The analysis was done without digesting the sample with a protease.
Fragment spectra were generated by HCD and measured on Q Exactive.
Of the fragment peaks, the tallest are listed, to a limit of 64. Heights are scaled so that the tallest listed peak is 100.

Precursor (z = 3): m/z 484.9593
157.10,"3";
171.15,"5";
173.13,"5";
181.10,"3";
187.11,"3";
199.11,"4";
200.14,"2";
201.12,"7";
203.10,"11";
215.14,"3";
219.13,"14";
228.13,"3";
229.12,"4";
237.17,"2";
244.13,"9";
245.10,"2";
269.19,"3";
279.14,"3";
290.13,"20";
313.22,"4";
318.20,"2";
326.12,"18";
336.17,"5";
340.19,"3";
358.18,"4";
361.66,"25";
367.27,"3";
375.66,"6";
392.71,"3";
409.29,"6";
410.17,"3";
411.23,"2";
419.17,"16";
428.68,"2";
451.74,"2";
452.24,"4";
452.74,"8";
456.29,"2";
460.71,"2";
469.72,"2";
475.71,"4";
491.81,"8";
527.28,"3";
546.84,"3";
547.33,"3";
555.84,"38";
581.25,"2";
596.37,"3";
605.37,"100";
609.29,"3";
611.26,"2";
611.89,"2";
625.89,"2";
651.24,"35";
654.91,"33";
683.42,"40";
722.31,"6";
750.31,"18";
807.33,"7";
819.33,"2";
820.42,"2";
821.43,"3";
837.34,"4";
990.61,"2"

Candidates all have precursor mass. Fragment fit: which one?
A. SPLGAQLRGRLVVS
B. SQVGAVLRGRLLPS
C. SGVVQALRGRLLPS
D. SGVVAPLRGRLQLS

Candidate C: SGVVQALRGRLLPS.

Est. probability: 99%
Peak labels:
ion	m/z
internal GV	157.10
internal VQ-CO	200.14
y2	203.10
internal VQ	228.13
b3	244.13
y8++	456.29
y9++	491.81
y10-H2O++	546.84
y10-NH3++	547.33
y10++	555.84
y11-H2O++	596.37
y11++	605.37
b12++	625.89
y12++	654.91
y13++	683.42